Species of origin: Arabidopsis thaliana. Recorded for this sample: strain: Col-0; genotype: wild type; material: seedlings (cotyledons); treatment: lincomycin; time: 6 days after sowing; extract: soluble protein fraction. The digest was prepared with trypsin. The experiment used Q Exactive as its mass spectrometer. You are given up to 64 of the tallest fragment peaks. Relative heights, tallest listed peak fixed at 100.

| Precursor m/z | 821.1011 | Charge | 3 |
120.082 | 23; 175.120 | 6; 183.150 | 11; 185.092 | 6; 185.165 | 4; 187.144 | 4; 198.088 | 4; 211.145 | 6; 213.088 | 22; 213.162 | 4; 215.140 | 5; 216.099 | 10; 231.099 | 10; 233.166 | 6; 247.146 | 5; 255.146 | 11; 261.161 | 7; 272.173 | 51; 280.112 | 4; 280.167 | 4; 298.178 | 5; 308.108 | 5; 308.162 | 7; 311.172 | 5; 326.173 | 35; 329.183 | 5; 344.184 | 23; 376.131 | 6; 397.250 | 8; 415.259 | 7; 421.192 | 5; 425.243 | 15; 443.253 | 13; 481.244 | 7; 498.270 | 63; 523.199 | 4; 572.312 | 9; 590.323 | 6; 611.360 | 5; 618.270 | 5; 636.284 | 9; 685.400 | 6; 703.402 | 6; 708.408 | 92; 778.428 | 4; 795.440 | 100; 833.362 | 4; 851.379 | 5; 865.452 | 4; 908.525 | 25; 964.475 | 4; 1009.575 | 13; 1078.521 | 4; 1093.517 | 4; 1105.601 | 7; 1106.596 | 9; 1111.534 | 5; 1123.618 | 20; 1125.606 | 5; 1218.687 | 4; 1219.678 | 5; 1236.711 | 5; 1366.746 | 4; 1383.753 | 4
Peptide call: ETLVFLSQC[Carbamidomethyl]FLNTLSPIPEPR
Posterior probability: 99%
Mods: carbamidomethylation on C9
Theoretical neutral mass: 2460.2723 Da
Precursor mass error: +3.7 ppm
Explained intensity: 91%
Bonds covered: 16 of 20
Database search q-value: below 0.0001
Order taken from the database: E1-T2, S7-C9, P18-E19
Annotated peaks:
120.082 | 23 <immonium F>; 175.120 | 6 <y1+>; 183.150 | 11 <PI-CO internal>; 185.092 | 6 <SP internal>; 185.165 | 4 <LV-CO internal>; 187.144 | 4 <TL-CO internal>; 198.088 | 4 <SQ-H2O internal>; 211.145 | 6 <PI internal>; 213.088 | 22 <b2-H2O+>; 213.162 | 4 <LV internal>; 215.140 | 5 <TL internal>; 216.099 | 10 <SQ internal>; 231.099 | 10 <b2+>; 233.166 | 6 <FL-CO internal>; 247.146 | 5 <VF internal>; 255.146 | 11 <y2-NH3+>; 261.161 | 7 <FL internal>; 272.173 | 51 <y2+>; 280.112 | 4 <C[Carbamidomethyl]F-CO internal>; 280.167 | 4 <LSP-H2O internal>; 298.178 | 5 <LSP internal>; 308.108 | 5 <C[Carbamidomethyl]F internal>; 308.162 | 7 <?>; 311.172 | 5 <LSQ-H2O internal>; 326.173 | 35 <b3-H2O+>; 329.183 | 5 <LSQ internal>; 344.184 | 23 <b3+>; 376.131 | 6 <SQC[Carbamidomethyl] internal>; 397.250 | 8 <?>; 415.259 | 7 <a4+>; 421.192 | 5 <C[Carbamidomethyl]FL internal>; 425.243 | 15 <b4-H2O+>; 443.253 | 13 <b4+>; 481.244 | 7 <y4-NH3+>; 498.270 | 63 <y4+>; 523.199 | 4 <SQC[Carbamidomethyl]F internal>; 572.312 | 9 <b5-H2O+>; 590.323 | 6 <b5+>; 611.360 | 5 <y5+>; 618.270 | 5 <?>; 636.284 | 9 <?>; 685.400 | 6 <b6-H2O+>; 703.402 | 6 <b6+>; 708.408 | 92 <y6+>; 778.428 | 4 <?>; 795.440 | 100 <y7+>; 833.362 | 4 <?>; 851.379 | 5 <?>; 865.452 | 4 <?>; 908.525 | 25 <y8+>; 964.475 | 4 <?>; 1009.575 | 13 <y9+>; 1078.521 | 4 <b9+>; 1093.517 | 4 <?>; 1105.601 | 7 <y10-H2O+>; 1106.596 | 9 <y10-NH3+>; 1111.534 | 5 <?>; 1123.618 | 20 <y10+>; 1125.606 | 5 <?>; 1218.687 | 4 <y11-H2O+>; 1219.678 | 5 <y11-NH3+>; 1236.711 | 5 <y11+>; 1366.746 | 4 <y12-NH3+>; 1383.753 | 4 <?>